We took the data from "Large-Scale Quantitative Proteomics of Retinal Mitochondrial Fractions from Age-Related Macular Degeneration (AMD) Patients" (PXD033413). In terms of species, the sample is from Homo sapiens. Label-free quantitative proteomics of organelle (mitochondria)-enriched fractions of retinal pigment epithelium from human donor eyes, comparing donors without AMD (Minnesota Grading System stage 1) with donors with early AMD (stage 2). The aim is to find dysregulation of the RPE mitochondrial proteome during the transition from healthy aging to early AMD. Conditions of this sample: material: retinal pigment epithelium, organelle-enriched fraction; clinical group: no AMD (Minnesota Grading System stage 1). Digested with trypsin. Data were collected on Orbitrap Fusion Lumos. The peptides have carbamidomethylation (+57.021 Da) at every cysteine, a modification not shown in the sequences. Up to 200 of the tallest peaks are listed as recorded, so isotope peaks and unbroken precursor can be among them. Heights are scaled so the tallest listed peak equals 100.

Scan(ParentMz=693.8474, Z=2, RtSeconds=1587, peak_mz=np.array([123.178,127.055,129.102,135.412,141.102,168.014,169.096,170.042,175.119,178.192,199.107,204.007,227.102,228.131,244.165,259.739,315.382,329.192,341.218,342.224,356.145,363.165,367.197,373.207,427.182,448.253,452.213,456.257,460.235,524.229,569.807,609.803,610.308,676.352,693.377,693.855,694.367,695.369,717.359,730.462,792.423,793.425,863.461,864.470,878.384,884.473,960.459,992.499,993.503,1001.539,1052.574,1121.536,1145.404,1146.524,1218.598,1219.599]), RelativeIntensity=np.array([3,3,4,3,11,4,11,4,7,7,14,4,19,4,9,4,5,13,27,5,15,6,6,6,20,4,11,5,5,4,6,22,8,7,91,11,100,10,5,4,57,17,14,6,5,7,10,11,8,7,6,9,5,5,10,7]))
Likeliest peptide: PAPEEAPPGEAPPK
Estimated confidence: confident
Mods: none
Chemical formula: C62H95N15O21
Monoisotopic mass: 1385.6827 Da
Mass error: -1.8 ppm
Explained intensity: 46%
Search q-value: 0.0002
From protein: Rod outer segment membrane protein 1 (ROM1, Q03395)
Residues: 332-345
Protein's organism: Homo sapiens
Stretches of unproven order: P1-A2, P7-A11, P13-K14
Explained peaks: 244.17: y_2; 341.22: y_3; 792.42: y_8; 863.46: y_9; 992.50: y_10; 1121.54: y_11; 1218.60: y_12; 609.80: y_12++; 169.10: b_2; 524.23: b_5; 129.10: y_1-H2O; 141.10: a_2; 199.11: int(PE-CO); 227.10: int(PE); 356.15: int(PEE); 427.18: int(APEE); 452.21: int(PPGEA); 342.22: y_3 iso1; 610.31: y_12++ iso1; 793.43: y_8 iso1; 864.47: y_9 iso1; 993.50: y_10 iso1; 1219.60: y_12 iso1